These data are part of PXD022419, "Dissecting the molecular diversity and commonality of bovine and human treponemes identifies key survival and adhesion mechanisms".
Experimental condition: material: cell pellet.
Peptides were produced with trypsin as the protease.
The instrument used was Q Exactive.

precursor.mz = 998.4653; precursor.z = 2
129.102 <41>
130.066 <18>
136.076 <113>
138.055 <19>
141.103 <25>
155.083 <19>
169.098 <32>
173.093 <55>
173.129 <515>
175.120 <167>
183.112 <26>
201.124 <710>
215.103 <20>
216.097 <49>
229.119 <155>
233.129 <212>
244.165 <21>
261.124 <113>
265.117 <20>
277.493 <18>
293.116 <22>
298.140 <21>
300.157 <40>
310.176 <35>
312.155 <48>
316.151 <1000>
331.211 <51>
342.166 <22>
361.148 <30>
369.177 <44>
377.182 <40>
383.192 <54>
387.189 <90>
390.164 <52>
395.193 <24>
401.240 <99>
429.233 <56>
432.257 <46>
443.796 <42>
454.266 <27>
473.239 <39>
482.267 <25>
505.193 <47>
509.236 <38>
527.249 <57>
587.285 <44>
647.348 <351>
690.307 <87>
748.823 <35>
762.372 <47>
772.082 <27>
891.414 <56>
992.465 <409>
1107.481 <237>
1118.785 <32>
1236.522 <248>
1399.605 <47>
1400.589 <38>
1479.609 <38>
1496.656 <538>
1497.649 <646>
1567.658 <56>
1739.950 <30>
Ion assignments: 175.120 y1 +R, 331.211 y3 +GV, 432.257 y4 +T, 647.348 y6 +TN, 762.372 y7 +D, 891.414 y8 +E, 992.465 y9 +T, 1107.481 y10 +D, 1236.522 y11 +E, 1399.605 y12 +Y, 1496.656 y13 +P, 748.823 y13++, 1567.658 y14 +A, 201.124 b2 +TV, 316.151 b3 +D, 429.233 b4 +I, 1479.609 y13-NH3, 183.112 b2-H2O, 298.140 b3-H2O, 482.267 b5-H2O, 173.129 a2, 401.240 a4, 141.103 internal AP-CO, 169.098 internal AP, 215.103 internal VD, 216.097 internal TN, 229.119 internal DI, 233.129 internal PY-CO, 261.124 internal PY, 265.117 internal YE-CO, 293.116 internal YE, 300.157 internal DIA, 390.164 internal PYE, 505.193 internal PYED, 136.076 immonium Y, 1497.649 y13 M+1
Peptide: TVDIAPYEDTEDTNTGVR
Match probability: 0.99
Chemical formula: C83H130N22O35; Precursor mass error: +4.6 ppm; Matched intensity: 86%; Protein match: Uncharacterized protein (HMPREF9195_01784, A0AA87TEC2); Protein positions: 302-319; Residues whose order the peaks leave open: T1-V2, T13-N14, G16-V17